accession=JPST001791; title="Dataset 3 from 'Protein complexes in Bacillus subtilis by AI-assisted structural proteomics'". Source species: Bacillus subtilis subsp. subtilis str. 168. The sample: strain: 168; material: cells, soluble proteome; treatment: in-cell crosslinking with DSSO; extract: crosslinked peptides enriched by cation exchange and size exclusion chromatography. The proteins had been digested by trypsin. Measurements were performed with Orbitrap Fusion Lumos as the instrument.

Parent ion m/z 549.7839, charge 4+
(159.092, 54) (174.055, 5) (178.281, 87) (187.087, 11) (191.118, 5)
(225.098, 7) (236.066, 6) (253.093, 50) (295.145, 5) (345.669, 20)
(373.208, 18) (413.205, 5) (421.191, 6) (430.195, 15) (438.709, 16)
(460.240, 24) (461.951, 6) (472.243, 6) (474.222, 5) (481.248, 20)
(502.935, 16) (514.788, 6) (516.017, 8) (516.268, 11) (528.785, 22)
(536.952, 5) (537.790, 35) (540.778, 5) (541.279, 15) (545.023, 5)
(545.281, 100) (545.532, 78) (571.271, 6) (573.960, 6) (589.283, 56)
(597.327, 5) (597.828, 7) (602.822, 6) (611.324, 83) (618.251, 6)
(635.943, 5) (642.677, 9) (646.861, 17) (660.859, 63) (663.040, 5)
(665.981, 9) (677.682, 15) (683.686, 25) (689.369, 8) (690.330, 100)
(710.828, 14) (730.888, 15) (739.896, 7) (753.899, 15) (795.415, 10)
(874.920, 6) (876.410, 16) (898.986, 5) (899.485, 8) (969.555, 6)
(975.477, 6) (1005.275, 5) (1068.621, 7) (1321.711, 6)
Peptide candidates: {"DHPLFIHTIFVWTESPEK": "high"}
PTMs: none
Matched intensity: 68%
Bond coverage: 9 of 17
Species: Bacillus subtilis
Precursor neutral mass: 2195.106 Da
Residues the ladder does not order: D1-H2, P3-T8, P16-K18
Marked peaks: 159.092 Imm-W, 225.098 a2, 253.093 b2, 295.145 y5++, 345.669 y6++, 373.208 y3, 430.195 y7-NH3++, 438.709 y7++, 460.240 y4, 472.243 b8-H2O++, 481.248 b8++, 502.935 b12+++, 528.785 b9-H2O++, 537.790 b9++, 545.281 parent-H2O++++, 545.532 parent-NH3++++, 571.271 y5-H2O, 589.283 y5, 611.324 b10++, 660.859 b11++, 690.330 y6, 753.899 b12++, 795.415 b13-H2O++, 876.410 y7, 975.477 y8